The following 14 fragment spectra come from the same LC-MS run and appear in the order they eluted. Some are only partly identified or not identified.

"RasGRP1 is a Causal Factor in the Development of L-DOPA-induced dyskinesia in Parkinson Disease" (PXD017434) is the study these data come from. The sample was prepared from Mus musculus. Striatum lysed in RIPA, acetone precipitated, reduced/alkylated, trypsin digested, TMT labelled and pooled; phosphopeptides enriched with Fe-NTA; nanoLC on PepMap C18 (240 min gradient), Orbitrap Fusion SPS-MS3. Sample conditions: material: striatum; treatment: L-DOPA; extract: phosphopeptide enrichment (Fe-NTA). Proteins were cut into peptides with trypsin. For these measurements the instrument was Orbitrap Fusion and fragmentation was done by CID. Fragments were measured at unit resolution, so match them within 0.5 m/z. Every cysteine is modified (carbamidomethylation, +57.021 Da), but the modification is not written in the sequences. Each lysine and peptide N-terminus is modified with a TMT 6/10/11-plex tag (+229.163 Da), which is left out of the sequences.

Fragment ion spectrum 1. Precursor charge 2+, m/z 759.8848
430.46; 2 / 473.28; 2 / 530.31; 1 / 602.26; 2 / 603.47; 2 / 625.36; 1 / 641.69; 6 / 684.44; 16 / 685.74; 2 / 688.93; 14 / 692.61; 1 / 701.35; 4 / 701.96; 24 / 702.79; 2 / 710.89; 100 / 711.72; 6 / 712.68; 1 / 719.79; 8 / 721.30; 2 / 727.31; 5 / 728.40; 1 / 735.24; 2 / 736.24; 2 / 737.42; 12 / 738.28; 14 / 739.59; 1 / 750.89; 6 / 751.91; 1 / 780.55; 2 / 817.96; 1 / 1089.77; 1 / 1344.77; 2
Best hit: TVHTS(ph)PGGGLGAR - 0.80 / TVHT(ph)SPGGGLGAR - 0.05
Too few site-determining ions to place the modification firmly.
Source protein: Phospholipid phosphatase-related protein type 4 (Plppr4, Q7TME0)
Ion assignments (top candidate): y5 473.28, y8 +PGG 684.44, b2 +TV 430.46, b12 1344.77, b5-H3PO4 737.42, prec-H3PO4++ 710.89, prec-H2O++ 750.89

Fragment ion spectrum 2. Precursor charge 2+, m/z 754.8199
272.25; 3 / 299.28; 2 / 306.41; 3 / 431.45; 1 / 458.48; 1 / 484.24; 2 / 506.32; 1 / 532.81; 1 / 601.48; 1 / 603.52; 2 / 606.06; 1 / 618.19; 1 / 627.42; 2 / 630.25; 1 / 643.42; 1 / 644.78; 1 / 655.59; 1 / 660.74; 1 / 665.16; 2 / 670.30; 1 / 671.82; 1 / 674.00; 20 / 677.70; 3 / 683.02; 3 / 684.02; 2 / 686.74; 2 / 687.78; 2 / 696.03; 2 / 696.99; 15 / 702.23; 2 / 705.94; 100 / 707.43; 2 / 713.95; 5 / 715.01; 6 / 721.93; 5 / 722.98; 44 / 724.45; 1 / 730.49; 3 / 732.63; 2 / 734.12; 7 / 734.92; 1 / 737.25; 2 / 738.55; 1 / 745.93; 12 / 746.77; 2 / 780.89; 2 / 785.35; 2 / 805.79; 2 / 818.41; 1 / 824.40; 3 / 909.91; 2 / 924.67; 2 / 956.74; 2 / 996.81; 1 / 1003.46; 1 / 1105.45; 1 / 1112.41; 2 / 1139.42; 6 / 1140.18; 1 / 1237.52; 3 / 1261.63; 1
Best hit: S(ph)TETGM(ox)AAEMR - 0.90 / ST(ph)ETGM(ox)AAEMR - 0.05
Too few site-determining ions to place the modification firmly.
Modifications: phosphorylation on S1 and oxidation on M6; Intensity explained: 37%; Source protein: Regulating synaptic membrane exocytosis protein 1 (Rims1, Q99NE5)
Ion assignments (top candidate): y6-NH3 707.43, b4-H3PO4 630.25, prec-H3PO4++ 705.94, prec-H2O++ 745.93

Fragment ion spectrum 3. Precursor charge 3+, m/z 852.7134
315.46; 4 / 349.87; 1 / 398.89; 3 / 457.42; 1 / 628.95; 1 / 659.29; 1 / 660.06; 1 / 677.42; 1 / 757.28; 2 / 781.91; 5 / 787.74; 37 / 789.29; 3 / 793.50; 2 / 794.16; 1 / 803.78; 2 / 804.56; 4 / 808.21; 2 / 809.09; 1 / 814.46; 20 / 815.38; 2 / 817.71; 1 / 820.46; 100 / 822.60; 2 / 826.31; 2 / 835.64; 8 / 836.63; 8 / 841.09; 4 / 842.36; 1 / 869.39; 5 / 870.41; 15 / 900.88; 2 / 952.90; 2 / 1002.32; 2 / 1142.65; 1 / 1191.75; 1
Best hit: SAS(ph)SDTSEELNSQDS(ph)PKR - 0.25 / S(ph)ASSDTSEELNSQDS(ph)PKR - 0.20 / SASSDTS(ph)EELNSQDS(ph)PKR - 0.15 / SASS(ph)DTSEELNSQDS(ph)PKR - 0.05
Too few site-determining ions to place the modification firmly.
Ion assignments (top candidate): y3++ +PKR 315.46, y4++ +S(ph) 398.89, y12-H2O++ 841.09, y15-H3PO4++ 952.90, b13-H2O++ 814.46, prec-H3PO4+++ 820.46

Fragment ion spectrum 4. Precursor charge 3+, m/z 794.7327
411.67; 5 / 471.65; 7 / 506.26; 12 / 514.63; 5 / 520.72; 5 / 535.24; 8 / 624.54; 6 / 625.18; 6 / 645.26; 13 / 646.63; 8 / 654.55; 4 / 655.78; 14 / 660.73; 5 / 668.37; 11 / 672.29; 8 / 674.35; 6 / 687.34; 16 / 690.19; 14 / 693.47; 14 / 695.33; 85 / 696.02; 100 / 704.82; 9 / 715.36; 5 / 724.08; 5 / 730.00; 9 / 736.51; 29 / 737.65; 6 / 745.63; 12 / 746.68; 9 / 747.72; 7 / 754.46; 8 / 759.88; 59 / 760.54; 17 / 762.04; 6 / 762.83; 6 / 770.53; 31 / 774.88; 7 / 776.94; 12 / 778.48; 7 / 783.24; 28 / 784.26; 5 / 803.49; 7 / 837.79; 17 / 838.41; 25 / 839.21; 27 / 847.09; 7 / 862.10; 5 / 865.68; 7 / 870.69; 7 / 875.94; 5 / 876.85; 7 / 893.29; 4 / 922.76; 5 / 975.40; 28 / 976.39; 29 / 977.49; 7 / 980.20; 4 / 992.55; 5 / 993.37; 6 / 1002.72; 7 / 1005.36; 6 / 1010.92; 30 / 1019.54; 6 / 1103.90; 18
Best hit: KPASVSPTT(ph)PTSPTEGEAS - 0.35 / KPASVS(ph)PTTPTSPTEGEAS - 0.35 / KPAS(ph)VSPTTPTSPTEGEAS - 0.10 / KPASVSPT(ph)TPTSPTEGEAS - 0.05
Too few site-determining ions to place the modification firmly.
Source protein: Cytoplasmic dynein 1 light intermediate chain 1 (Dync1li1, Q8R1Q8)
Ion assignments (top candidate): y7 690.19, y10 +PTS 975.40, b9++ 704.82, b11++ +PT 803.49, b15++ 1010.92, b17++ +GE 1103.90, b9-H3PO4++ 655.78, b9-H2O++ 695.33, b11-H3PO4++ 754.46, b12-H2O++ 837.79

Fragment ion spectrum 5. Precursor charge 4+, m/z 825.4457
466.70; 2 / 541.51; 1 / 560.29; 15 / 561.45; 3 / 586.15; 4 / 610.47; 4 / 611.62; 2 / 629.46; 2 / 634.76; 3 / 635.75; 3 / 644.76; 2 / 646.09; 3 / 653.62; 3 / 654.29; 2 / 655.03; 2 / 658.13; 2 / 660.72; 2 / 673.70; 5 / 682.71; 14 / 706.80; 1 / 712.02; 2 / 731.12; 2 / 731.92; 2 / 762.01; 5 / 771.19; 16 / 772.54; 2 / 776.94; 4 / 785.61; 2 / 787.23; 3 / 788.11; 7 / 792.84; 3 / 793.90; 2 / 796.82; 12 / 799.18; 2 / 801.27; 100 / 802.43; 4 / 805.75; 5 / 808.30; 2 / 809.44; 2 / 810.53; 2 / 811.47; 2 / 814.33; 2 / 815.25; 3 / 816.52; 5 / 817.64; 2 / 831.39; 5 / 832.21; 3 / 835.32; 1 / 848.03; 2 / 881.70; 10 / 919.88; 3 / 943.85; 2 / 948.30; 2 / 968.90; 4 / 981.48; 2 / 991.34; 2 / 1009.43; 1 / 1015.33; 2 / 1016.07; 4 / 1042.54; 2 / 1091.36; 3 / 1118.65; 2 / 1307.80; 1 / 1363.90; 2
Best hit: DKTESVTSGPLSPEGSPSKS(ph)PSK - 0.80 / DKTESVTSGPLSPEGSPS(ph)KSPSK - 0.10
Too few site-determining ions to place the modification firmly.
Source protein: Beta-adducin (Add2, Q9QYB8)
Ion assignments (top candidate): y3 +PSK 560.29, b6 1118.65, b7++ +T 610.47, b9 +SG 1363.90, b9++ 682.71, b16++ 1016.07, y11-H3PO4++ 771.19, y15-H3PO4++ 948.30, prec-H3PO4++++ 801.27, y3 iso1 561.45

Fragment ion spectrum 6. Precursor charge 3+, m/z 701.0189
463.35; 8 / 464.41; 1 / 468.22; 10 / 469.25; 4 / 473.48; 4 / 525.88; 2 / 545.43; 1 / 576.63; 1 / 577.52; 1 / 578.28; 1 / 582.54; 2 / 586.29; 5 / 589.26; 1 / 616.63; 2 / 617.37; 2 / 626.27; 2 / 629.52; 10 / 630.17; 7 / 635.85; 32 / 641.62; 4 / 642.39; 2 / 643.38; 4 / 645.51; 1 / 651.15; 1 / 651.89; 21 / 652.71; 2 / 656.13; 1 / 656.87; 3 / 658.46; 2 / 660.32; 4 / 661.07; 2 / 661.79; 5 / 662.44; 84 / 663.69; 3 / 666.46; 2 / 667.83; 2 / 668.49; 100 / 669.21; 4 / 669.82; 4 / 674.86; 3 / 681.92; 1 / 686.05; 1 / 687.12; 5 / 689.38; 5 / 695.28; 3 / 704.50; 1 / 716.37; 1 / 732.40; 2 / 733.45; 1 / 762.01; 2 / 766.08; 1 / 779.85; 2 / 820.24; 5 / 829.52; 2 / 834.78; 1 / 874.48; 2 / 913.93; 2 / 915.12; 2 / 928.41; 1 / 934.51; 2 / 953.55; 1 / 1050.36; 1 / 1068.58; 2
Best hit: S(ph)SSISS(ph)IDKDSK - 0.20 / S(ph)SSIS(ph)SIDKDSK - 0.15 / SS(ph)SISS(ph)IDKDSK - 0.15 / SS(ph)SIS(ph)SIDKDSK - 0.15
Too few site-determining ions to place the modification firmly.
Ion assignments (top candidate): y2 +SK 463.35, y4++ +KD 468.22, y6++ +ID 582.54, y8-H3PO4++ 660.32, b4-H3PO4 586.29, prec-H3PO4+++ 668.49, y2 iso1 464.41

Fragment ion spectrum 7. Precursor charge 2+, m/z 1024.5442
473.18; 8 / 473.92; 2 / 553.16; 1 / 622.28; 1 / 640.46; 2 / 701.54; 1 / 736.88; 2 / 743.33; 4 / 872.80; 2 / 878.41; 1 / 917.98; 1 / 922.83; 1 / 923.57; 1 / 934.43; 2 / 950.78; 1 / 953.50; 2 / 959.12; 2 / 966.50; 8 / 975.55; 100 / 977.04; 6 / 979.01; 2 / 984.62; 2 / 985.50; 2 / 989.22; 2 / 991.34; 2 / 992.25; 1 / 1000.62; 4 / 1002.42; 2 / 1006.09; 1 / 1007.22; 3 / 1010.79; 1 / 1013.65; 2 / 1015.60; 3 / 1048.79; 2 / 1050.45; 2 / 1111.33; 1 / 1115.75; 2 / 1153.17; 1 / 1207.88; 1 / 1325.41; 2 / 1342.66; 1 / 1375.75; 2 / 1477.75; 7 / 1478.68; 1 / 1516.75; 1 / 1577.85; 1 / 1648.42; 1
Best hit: RLEDEQPPTLS(ph)PK - 0.85
Modifications: phosphorylation on S11; Intensity explained: 64%; Source protein: Calcium-activated potassium channel subunit alpha-1 (Kcnma1, Q08460)
Ion assignments: y2 +PK 473.18, b4 743.33, b6 +EQ 1000.62, y6-NH3 934.43, b11-H3PO4 1477.75, prec-H3PO4++ 975.55, prec-H2O++ 1015.60, b11-H3PO4 iso1 1478.68

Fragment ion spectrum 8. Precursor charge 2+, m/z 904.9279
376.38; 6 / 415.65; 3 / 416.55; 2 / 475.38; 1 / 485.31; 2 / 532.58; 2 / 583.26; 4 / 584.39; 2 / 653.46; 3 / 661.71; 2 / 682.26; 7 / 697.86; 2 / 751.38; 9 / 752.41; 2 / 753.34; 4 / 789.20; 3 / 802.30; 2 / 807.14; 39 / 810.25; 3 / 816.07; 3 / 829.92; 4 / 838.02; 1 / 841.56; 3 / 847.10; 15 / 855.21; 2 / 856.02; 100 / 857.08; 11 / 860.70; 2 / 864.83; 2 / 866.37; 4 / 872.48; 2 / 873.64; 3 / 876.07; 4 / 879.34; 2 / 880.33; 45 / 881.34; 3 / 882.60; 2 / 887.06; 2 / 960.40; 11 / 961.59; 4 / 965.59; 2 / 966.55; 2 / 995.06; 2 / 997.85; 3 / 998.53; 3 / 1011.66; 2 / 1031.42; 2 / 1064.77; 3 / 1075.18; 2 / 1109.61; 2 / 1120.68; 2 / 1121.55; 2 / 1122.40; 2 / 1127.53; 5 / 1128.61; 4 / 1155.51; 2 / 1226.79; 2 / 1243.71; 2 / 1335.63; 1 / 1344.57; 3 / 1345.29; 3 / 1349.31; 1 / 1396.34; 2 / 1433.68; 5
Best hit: S(ph)ADVS(ph)PTTEGVK - 0.90 / S(ph)ADVSPTT(ph)EGVK - 0.05
Too few site-determining ions to place the modification firmly.
Modifications: phosphorylation on S1 and phosphorylation on S5; Intensity explained: 43%
Ion assignments (top candidate): y1 +K 376.38, y2 +V 475.38, y7 960.40, y8 +S(ph) 1127.53, y9 +V 1226.79, b3 +S(ph)AD 583.26, b4 +V 682.26, b11 1433.68, y10-H3PO4 1243.71, b3-H3PO4 485.31, b4-H3PO4 584.39, b5-H3PO4 751.38, b11-H3PO4 1335.63, prec-H3PO4++ 856.02, b5-H3PO4 iso1 752.41, y7 iso1 961.59

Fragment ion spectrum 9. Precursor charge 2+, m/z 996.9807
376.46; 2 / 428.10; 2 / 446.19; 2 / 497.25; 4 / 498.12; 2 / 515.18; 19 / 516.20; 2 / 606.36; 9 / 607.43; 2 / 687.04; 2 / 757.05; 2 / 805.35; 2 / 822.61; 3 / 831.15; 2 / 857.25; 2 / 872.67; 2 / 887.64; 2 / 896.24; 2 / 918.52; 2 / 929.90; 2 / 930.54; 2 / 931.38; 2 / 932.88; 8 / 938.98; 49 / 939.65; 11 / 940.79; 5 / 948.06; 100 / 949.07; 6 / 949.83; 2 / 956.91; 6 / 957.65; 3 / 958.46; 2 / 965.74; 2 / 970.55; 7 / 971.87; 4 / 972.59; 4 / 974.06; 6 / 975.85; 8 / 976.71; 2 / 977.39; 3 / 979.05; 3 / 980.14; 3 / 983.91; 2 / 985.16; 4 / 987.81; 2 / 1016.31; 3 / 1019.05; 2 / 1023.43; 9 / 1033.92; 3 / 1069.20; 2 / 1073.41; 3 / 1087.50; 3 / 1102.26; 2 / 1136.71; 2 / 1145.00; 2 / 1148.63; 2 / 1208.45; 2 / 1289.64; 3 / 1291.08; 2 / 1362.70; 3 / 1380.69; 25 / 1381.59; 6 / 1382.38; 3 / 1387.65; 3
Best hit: ESS(ph)PFINSTDTEK - 0.95
Modifications: phosphorylation on S3; Intensity explained: 51%; Source protein: Solute carrier family 12 member 5 (Slc12a5, Q91V14)
Ion assignments: y3 +TEK 606.36, y5 +TD 822.61, y7 +NS 1023.43, y10 +PFI 1380.69, b2 +ES 446.19, b6 970.55, b10 1387.65, y5-NH3 805.35, y10-H2O 1362.70, b3-H3PO4 515.18, b6-H3PO4 872.67, b8-H3PO4 1073.41, b10-H3PO4 1289.64, prec-H3PO4++ 948.06, b3-H3PO4 iso1 516.20, y3 iso1 607.43, y10 iso1 1381.59

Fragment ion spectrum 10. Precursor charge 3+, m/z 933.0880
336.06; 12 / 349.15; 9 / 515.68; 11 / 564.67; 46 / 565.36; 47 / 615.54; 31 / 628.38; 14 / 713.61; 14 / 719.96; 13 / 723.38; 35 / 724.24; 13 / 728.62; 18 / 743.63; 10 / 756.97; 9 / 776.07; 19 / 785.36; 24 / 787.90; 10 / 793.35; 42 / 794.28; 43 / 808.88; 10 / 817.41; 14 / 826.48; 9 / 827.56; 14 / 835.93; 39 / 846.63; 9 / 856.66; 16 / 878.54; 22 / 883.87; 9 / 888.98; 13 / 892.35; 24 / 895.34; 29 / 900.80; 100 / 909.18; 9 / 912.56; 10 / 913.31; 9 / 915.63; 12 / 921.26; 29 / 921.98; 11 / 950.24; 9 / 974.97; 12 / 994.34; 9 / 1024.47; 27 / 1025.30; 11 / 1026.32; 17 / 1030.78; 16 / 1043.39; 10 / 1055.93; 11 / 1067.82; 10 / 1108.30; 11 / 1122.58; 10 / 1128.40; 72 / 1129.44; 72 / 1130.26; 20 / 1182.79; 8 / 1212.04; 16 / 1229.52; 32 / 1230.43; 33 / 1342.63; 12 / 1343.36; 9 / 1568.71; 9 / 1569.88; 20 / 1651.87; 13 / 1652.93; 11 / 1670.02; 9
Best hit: SGTST(ph)PTTPGSTAITPGT(ph)PPSYSSR - 0.40 / SGTS(ph)TPTTPGSTAITPGT(ph)PPSYSSR - 0.15 / S(ph)GTSTPTTPGSTAITPGT(ph)PPSYSSR - 0.10 / SGT(ph)STPTTPGSTAITPGT(ph)PPSYSSR - 0.10
Too few site-determining ions to place the modification firmly.
Ion assignments (top candidate): y3 +SSR 349.15, y7 793.35, y10 +PGT(ph) 1128.40, y10++ 564.67, y11 +T 1229.52, y11++ 615.54, y12 +I 1342.63, y17++ 878.54, b13++ 728.62, b14 +I 1568.71, b14++ 785.36, b16++ +TP 883.87, b17++ +G 912.56, b8-H2O 1024.47, b14-H2O++ 776.07, b15-H2O++ 826.48, prec-H3PO4+++ 900.80, b8-H2O iso1 1025.30

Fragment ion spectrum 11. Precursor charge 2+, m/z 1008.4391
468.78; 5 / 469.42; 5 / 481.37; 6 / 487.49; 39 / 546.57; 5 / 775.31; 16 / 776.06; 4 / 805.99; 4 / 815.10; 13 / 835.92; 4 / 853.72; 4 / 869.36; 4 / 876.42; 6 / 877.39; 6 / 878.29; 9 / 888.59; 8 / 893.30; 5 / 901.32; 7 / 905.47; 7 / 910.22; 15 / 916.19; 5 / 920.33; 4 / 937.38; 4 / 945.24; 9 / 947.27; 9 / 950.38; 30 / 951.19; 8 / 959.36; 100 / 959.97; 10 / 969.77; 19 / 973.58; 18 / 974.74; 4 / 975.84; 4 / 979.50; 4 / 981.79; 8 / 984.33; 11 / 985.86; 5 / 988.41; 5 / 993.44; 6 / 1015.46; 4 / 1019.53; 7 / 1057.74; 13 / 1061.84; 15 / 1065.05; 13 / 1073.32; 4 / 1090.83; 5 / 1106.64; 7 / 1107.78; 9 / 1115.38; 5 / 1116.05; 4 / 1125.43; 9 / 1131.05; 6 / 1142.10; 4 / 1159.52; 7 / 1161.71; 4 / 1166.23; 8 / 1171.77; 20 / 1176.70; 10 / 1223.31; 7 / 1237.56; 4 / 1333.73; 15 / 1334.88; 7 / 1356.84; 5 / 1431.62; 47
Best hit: STS(ph)PPPS(ph)PEVWAESR - 0.50 / S(ph)TSPPPS(ph)PEVWAESR - 0.25 / ST(ph)SPPPS(ph)PEVWAESR - 0.05
Too few site-determining ions to place the modification firmly.
Source protein: Dematin (Dmtn, Q9WV69)
Ion assignments (top candidate): y8 973.58, y8++ 487.49, y10 +PS(ph) 1237.56, y12 +PP 1431.62, y12-H3PO4 1333.73, b7-H3PO4 945.24, a7 1015.46, prec-H3PO4++ 959.36, y8 iso1 974.74, y12-H3PO4 iso1 1334.88

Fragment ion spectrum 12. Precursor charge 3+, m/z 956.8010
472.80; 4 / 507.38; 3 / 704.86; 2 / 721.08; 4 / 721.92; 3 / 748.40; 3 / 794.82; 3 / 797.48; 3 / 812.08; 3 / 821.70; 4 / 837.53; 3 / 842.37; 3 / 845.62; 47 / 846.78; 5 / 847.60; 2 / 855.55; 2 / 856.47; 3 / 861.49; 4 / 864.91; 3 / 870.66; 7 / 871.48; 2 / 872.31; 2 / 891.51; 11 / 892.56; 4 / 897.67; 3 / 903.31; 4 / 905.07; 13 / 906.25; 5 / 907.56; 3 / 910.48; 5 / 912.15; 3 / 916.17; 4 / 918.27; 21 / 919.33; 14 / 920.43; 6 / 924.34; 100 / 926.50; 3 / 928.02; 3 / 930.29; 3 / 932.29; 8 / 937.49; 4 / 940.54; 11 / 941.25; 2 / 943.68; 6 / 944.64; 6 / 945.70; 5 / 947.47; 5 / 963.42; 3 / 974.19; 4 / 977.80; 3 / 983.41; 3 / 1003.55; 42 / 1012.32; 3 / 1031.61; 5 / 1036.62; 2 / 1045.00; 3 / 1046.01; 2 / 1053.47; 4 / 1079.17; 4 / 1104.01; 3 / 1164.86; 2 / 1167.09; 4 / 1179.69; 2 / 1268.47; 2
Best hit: LKEDS(ph)EAES(ph)TESVPLVCK - 0.55 / LKEDS(ph)EAEST(ph)ESVPLVCK - 0.30
Too few site-determining ions to place the modification firmly.
Source protein: Metabotropic glycine receptor (Gpr158, Q8C419)
Ion assignments (top candidate): y4 748.40, y5 +P 845.62, y7 +SV 1031.61, b13-H2O++ 1003.55, prec-H3PO4+++ 924.34, y5 iso1 846.78

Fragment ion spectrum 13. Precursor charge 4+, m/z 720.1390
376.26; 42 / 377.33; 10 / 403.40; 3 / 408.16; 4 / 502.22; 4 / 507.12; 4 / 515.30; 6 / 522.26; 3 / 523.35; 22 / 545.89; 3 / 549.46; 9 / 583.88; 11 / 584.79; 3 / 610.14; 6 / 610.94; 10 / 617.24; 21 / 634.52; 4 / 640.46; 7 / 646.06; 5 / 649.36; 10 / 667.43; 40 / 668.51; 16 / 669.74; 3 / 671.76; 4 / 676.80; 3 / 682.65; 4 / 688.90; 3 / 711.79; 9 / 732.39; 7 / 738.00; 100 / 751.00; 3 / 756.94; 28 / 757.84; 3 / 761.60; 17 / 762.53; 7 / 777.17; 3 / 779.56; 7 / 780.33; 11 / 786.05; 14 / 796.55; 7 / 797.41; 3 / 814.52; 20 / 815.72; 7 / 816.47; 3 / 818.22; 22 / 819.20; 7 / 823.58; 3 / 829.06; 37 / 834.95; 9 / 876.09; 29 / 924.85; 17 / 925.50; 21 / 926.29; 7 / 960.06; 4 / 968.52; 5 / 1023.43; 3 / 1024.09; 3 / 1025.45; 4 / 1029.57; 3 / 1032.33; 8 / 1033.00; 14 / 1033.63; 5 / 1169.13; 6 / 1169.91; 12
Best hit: KLGGDVS(ph)PTQIDVSQFGSFK - 0.95
Modifications: phosphorylation on S7; Intensity explained: 30%; Source protein: Microtubule-associated protein 1B (Map1b, P14873)
Ion assignments: y1 +K 376.26, y2 +F 523.35, y4 +GS 667.43, y7 +SQF 1029.57, b10++ 761.60, b11++ +I 818.22, b14++ +DVS 968.52, y4-H2O 649.36, b7-H3PO4++ 549.46, y5 or b4 814.52, y1 iso1 377.33, y4 iso1 668.51

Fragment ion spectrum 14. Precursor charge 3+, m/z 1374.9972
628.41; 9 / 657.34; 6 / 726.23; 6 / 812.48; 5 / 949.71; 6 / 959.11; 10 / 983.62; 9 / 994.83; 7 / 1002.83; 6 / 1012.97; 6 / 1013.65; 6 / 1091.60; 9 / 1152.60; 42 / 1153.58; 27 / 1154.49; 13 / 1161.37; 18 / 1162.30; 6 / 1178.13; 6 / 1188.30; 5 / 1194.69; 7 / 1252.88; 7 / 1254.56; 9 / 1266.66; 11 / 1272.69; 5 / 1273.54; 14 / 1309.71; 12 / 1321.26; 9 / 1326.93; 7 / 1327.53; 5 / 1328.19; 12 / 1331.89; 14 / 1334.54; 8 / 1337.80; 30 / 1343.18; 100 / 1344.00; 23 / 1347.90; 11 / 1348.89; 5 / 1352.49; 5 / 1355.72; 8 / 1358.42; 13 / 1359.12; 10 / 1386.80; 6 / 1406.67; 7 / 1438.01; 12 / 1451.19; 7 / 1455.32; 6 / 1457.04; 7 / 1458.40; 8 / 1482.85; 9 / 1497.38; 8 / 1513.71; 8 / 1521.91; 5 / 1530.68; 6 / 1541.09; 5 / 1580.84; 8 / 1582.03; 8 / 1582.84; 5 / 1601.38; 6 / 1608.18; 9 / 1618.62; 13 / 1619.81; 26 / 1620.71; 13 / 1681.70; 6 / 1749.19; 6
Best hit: TLYEEAEEASDISQQVANLAIS(ph)PTTPGPSWPGDALR - 0.40 / TLYEEAEEASDISQQVANLAISPTT(ph)PGPSWPGDALR - 0.10
Too few site-determining ions to place the modification firmly.
Ion assignments (top candidate): y6 628.41, y11 1152.60, y15 1618.62, b8 1194.69, b10 +AS 1352.49, b12 +DI 1580.84, b19++ 1161.37, y21-H2O++ 1091.60, b10-H2O 1334.54, y11 iso1 1153.58, b12 iso1 1582.03